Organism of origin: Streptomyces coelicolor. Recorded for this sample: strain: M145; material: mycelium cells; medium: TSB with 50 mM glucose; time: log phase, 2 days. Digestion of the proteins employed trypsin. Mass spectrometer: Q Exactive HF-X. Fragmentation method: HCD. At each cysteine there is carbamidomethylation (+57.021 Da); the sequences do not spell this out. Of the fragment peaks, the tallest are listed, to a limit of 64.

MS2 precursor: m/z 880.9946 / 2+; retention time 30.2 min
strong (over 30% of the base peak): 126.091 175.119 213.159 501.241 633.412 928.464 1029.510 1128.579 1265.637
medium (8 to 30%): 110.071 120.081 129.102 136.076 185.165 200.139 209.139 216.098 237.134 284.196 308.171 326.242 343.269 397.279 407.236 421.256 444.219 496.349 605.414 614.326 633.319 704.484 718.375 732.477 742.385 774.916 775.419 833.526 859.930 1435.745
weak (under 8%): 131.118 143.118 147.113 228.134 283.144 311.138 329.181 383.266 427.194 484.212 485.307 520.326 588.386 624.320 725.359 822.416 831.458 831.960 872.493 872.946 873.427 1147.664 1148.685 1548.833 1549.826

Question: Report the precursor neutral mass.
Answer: The value is 1759.975 Da, the product of (m/z − 1.00728) and 2.

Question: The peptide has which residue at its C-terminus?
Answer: Arginine (R)

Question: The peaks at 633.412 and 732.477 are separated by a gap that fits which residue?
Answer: The two peaks differ by 99.065; this matches valine (V), residue mass 99.068.

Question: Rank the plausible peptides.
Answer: VLLK(ac)HVTWQLGPGDR - firm, 99%

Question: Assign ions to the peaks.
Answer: 1029.510: y9, 126.091: imm. K(ac)-NH3, 1265.637: y11, 1128.579: y10, 213.159: b2, 501.241: y5, 175.119: y1, 633.412: b5, 928.464: y8, 185.165: a2, 732.477: b6, 110.071: imm. H, 614.326: y6, 605.414: a5, 633.319: y11 2+, 742.385: y7, 718.375: y12 2+, 444.219: y4, 237.134: internal HV, 308.171: internal K(ac)H, 284.196: internal LK(ac), 775.419: y13 2+ M+1, 496.349: b4, 209.139: internal HV-CO, 1435.745: y12, 774.916: y13 2+, 421.256: internal LK(ac)H, 326.242: b3, 833.526: b7, 704.484: a6, 397.279: internal LLK(ac), 143.118: imm. K(ac), 484.212: y5-NH3, 831.960: y14 2+ M+1, 520.326: internal LK(ac)HV, 427.194: y4-NH3, 624.320: y11-H2O 2+, 831.458: y14 2+, 1147.664: b9, 1549.826: y13 M+1, 725.359: y7-NH3, 1548.833: y13